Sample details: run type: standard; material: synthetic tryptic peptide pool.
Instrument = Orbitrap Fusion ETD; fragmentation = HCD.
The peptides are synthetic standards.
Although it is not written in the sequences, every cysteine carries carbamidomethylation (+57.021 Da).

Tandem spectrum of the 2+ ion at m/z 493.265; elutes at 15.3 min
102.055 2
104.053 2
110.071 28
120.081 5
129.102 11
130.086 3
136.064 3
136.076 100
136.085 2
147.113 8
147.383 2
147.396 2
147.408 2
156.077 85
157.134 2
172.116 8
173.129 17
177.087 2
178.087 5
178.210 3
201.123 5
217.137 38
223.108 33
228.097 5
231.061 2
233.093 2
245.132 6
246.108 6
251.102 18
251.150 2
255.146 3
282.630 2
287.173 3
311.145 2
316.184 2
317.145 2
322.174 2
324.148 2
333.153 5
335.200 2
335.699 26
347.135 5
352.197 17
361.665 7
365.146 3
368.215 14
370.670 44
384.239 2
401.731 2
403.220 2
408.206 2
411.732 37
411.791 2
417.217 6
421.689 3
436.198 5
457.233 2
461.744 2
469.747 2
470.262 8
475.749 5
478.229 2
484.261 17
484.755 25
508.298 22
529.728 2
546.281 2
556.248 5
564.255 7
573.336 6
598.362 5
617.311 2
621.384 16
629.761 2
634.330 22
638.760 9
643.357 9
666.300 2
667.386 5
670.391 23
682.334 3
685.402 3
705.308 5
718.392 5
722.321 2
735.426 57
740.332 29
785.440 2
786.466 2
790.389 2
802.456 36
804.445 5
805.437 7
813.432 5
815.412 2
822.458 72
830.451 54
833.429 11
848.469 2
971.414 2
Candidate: YSNLRPVH
Match confidence: 0.99
PTMs: none
Chemical formula: C44H68N14O12
Theoretical neutral mass: 984.5141 Da
Backbone bonds with an ion: 7 of 7
Residues whose order the peaks leave open: none
Labelled peaks: {"y1+": 156.077, "y2+": 255.146, "y3+": 352.197, "y4+": 508.298, "y5+": 621.384, "y6+": 735.426, "y6++": 368.215, "y7+": 822.458, "y7++": 411.732, "b2+": 251.102, "b3+": 365.146, "b4+": 478.229, "b5+": 634.330, "b7+": 830.451, "y6-NH3+": 718.392, "y7-H2O+": 804.445, "y7-NH3+": 805.437, "y7-NH3++": 403.220, "b2-H2O+": 233.093, "b3-H2O+": 347.135, "b7-NH3+": 813.432, "a2+": 223.108, "a7+": 802.456, "prec-H2O++": 484.261, "prec-NH3++": 484.755, "internal-NLR": 384.239, "H immonium": 110.071, "Y immonium": 136.076}